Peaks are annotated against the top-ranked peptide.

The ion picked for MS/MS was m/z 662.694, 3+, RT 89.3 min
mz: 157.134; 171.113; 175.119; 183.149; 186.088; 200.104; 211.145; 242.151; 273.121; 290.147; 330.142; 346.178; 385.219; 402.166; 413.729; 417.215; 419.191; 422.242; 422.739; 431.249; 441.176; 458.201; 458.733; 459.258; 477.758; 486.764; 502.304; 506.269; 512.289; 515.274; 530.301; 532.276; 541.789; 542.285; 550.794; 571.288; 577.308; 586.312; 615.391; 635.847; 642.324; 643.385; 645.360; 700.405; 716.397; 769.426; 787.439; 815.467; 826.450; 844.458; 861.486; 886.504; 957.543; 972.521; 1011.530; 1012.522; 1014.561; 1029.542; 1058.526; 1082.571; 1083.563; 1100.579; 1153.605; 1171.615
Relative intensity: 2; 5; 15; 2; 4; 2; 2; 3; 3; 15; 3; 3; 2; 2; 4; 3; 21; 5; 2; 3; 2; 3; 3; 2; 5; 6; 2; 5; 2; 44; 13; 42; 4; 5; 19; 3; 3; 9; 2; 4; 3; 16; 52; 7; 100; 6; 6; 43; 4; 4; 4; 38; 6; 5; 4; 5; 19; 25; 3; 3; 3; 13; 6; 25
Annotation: y1 (175.12) | y2 (290.15) | y3 (419.19) | y4 (532.28) | y5 (645.36) | y6 (716.40) | y7 (815.47) | y8 (886.50) | y9 (957.54) | y10 (1014.56) | b2 (211.15) | b4 (459.26) | b5 (530.30) | b6 (643.39) | b7 (700.41) | b8 (787.44) | b9 (844.46) | b10 (972.52) | b11 (1029.54) | b12 (1100.58) | b13 (1171.62) | y2-17 (273.12) | y3-17 (402.17) | b5-18 (512.29) | b8-18 (769.43) | b9-18 (826.45) | b11-18 (1011.53) | b11-17 (1012.52) | b12-18 (1082.57) | b13-18 (1153.61) | a2 (183.15) | a5 (502.30) | a6 (615.39) | int LG (171.11) | int GQ (186.09) | int GAA (200.10) | int ALG (242.15) | int GSGQ (330.14) | int PFT (346.18) | int PFTA (417.22)
Leading candidate: LPFTALGSGQGAAVALLEDR
Confidence: 95%
Modifications: none | Share of listed intensity explained: 79% | Bond coverage: 17 of 19 | Order not fixed by the main ion series: L1-P2, F3-T4

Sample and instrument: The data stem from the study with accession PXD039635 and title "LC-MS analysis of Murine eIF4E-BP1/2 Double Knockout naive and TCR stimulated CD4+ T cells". This sample is of Mus musculus origin. Conditions of this sample: material: CD4+ T cells. The enzyme used for digestion was trypsin. Instrument used: Orbitrap Fusion.